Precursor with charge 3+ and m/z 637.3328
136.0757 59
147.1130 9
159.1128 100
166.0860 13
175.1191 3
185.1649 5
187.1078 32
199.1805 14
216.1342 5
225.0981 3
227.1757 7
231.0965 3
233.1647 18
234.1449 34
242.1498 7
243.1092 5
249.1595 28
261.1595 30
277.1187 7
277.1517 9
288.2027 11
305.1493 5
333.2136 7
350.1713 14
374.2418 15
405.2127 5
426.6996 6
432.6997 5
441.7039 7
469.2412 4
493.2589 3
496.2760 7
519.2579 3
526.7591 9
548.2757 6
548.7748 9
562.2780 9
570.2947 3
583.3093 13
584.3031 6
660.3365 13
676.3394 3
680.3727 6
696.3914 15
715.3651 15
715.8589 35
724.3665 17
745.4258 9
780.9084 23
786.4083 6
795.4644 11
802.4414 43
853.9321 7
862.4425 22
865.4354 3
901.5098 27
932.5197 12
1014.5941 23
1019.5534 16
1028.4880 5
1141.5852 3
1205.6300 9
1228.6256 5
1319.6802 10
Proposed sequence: SVYLQNWSHVLSYVSK - 99%
Formula: C89H132N22O25
Backbone bonds with an ion: 14 of 15
From protein: COP9 signalosome complex subunit 1 (GPS1, Q13098)
Location: 209-224
Observed mass: 1908.977 Da
Peak identities: {"147.1130": "y(1) +K", "234.1449": "y(2) +S", "333.2136": "y(3) +V", "496.2760": "y(4) +Y", "583.3093": "y(5) +S", "696.3914": "y(6) +L", "795.4644": "y(7) +V", "932.5197": "y(8) +H", "1019.5534": "y(9) +S", "1205.6300": "y(10) +W", "1319.6802": "y(11) +N", "660.3365": "y(11)++", "724.3665": "y(12)++ +Q", "780.9084": "y(13)++ +L", "862.4425": "y(14)++ +Y", "187.1078": "b(2) +SV", "350.1713": "b(3) +Y", "216.1342": "y(2)-H2O", "715.3651": "y(12)-H2O++", "715.8589": "y(12)-NH3++", "853.9321": "y(14)-NH3++", "159.1128": "a(2)", "225.0981": "int. SH", "242.1498": "int. LQ", "243.1092": "int. QN", "405.2127": "int. YLQ", "519.2579": "int. YLQN", "136.0757": "immonium Y"}

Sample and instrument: The sample was obtained from Homo sapiens. Recorded for this sample: run type: fraction series; strain: Hep3B; material: cells; health: hepatocellular carcinoma; method: Q Exactive, data-dependent LC-MS/MS; fraction: fraction 20. MS2 fragmentation method: HCD.